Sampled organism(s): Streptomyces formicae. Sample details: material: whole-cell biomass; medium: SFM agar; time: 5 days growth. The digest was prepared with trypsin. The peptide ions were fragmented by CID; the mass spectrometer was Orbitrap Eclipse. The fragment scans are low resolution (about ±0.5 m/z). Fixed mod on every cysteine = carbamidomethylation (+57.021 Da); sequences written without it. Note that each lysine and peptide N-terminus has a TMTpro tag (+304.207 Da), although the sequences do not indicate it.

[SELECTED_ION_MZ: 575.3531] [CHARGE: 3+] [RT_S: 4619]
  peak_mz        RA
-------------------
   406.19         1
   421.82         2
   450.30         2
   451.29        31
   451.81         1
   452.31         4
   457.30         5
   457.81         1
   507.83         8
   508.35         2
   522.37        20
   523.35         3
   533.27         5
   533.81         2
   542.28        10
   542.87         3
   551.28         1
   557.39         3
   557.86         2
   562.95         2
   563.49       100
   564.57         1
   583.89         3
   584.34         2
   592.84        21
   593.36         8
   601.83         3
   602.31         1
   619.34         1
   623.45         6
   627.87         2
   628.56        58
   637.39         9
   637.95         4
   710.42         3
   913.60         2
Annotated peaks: y1 +K 451.29, y2 +A 522.37, y3 +T 623.45, y4 +S 710.42, b5^2 421.82, b6 +A 913.60, b6^2 457.30, b7^2 +T 507.83, b9^2 +ST 601.83, b10^2 +A 637.39, b8-18^2 542.28, b9-18^2 592.84, b10-18^2 628.56, y2 13C 523.35
Rank 1: LVPDLATSTAK
Chance of being right: 90%
Modified residues: only the fixed ones
Calculated monoisotopic mass: 1723.0377 Da
Precursor mass error: -0.1 ppm
Cleavages seen: 6 of 10
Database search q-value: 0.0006
Protein: Oligopeptide ABC transporter, periplasmic oligopeptide-binding protein OppA (KY5_5630, A0A291QGG7)
Protein's organism: Streptomyces formicae
Precursor neutral mass: 1723.037 Da
Residues whose order the peaks leave open: L1-L5